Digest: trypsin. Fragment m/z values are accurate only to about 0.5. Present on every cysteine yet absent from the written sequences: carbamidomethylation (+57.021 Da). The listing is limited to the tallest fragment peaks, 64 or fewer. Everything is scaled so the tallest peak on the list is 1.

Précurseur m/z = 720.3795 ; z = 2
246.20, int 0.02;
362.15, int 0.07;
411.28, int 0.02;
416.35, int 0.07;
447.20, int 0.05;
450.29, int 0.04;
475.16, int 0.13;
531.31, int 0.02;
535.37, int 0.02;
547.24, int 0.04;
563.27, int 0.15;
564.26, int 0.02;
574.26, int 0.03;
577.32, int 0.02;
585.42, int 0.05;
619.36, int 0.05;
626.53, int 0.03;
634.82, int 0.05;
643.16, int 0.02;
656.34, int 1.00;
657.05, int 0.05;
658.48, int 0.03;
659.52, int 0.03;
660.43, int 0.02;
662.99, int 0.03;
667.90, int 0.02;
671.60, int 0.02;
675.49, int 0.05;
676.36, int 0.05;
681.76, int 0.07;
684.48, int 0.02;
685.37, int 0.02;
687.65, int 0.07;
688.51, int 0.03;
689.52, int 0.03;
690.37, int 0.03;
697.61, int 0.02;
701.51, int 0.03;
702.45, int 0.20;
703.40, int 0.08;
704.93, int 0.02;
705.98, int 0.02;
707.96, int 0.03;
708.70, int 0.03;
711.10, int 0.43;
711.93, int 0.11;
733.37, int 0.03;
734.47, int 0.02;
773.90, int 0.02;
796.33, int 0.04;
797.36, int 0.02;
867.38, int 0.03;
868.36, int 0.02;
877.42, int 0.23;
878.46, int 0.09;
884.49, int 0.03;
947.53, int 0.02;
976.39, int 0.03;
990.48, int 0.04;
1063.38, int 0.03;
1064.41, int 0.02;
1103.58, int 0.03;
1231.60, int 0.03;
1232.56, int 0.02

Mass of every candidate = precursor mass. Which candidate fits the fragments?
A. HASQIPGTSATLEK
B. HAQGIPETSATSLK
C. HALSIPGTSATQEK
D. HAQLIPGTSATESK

Best fit: D

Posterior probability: 0.99
Peak identities:
y4-NH3: 447.20
b4: 450.29
b5: 563.27
b5 M+1: 564.26
precursor-H2O^2+: 711.10
y9: 877.42
y9 M+1: 878.46
b10: 976.39
y10: 990.48
y11: 1103.58
y12: 1231.60
y12 M+1: 1232.56